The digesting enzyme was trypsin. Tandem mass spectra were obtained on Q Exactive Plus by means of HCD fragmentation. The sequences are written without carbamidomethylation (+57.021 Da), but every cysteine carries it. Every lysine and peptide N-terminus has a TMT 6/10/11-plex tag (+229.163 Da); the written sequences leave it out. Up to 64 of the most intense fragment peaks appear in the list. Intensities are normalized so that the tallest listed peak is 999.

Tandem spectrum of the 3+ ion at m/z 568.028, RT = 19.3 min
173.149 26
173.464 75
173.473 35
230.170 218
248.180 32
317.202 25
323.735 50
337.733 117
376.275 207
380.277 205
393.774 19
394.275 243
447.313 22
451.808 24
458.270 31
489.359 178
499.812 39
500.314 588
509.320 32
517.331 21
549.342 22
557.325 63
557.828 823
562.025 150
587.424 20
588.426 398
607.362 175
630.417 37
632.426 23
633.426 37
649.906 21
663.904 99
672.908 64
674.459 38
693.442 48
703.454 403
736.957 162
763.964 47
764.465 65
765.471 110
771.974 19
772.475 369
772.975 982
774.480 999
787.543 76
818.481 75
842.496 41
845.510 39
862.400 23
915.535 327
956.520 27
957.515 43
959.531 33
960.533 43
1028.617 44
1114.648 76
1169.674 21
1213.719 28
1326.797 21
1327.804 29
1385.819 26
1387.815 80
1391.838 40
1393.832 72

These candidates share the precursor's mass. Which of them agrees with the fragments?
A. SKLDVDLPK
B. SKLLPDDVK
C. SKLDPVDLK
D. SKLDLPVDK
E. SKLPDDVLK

SKLPDDVLK, candidate E.

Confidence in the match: confident
Peak labels: 376.275 [y1]; 489.359 [y2]; 588.426 [y3]; 703.454 [y4]; 818.481 [y5]; 915.535 [y6]; 458.270 [y6++]; 1028.617 [y7]; 693.442 [y8++]; 317.202 [b1]; 674.459 [b2]; 337.733 [b2++]; 787.543 [b3]; 394.275 [b3++]; 500.314 [b5++]; 1114.648 [b6]; 557.828 [b6++]; 1213.719 [b7]; 607.362 [b7++]; 1326.797 [b8]; 663.904 [b8++]; 562.025 [p-H2O+++]; 230.170 [whole tag]; 1327.804 [b8 isotope]